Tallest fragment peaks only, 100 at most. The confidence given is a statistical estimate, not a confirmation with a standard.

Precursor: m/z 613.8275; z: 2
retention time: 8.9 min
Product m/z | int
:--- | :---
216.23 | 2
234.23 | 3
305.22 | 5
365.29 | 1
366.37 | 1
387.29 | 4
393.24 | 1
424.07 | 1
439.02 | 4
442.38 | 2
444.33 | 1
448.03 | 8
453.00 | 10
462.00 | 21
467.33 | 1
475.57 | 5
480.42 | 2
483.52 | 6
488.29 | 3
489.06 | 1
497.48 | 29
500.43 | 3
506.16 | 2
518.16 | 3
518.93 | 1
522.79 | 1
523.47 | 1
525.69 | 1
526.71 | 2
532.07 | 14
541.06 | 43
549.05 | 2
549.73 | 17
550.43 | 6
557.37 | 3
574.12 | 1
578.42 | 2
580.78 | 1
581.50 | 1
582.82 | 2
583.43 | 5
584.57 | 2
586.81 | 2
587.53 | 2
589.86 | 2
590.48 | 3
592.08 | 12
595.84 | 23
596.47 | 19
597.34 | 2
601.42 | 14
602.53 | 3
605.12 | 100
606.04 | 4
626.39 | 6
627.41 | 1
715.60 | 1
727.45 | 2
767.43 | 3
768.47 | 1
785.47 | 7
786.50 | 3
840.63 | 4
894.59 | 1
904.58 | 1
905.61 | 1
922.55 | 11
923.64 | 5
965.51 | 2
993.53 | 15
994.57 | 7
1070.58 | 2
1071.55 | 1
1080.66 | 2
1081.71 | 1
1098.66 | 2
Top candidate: RTELTPSHASK
Estimated confidence: firm
Other contenders: n/a
Mods: none
Theoretical neutral mass: 1225.6415 Da
Error: -0.9 ppm
Explained intensity: 66%
Observed mass: 1225.640 Da
Order not shown by the fragments: T2-E3, P6-S7
Peaks accounted for:
m/z 234.23: y2
m/z 305.22: y3
m/z 442.38: y4
m/z 626.39: y6
m/z 840.63: y8
m/z 1070.58: y10
m/z 387.29: b3
m/z 500.43: b4
m/z 601.42: b5
m/z 785.47: b7
m/z 922.55: b8
m/z 462.00: b8++
m/z 993.53: b9
m/z 497.48: b9++
m/z 541.06: b10++
m/z 583.43: b5-H2O
m/z 767.43: b7-H2O
m/z 453.00: b8-H2O++
m/z 532.07: b10-H2O++
m/z 605.12: prec-H2O++
m/z 584.57: b5-H2O 13C
m/z 602.53: b5 13C
m/z 627.41: y6 13C
m/z 786.50: b7 13C
m/z 923.64: b8 13C
m/z 994.57: b9 13C
m/z 1071.55: y10 13C

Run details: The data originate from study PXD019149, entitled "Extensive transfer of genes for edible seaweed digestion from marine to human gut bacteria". Source species: Bacteroides thetaiotaomicron. The sample: strain: 3731. Proteins were digested with trypsin. The fragmentation method was CID, and the measurements were made on LTQ Orbitrap Classic. The fragment scans are low resolution (about ±0.5 m/z).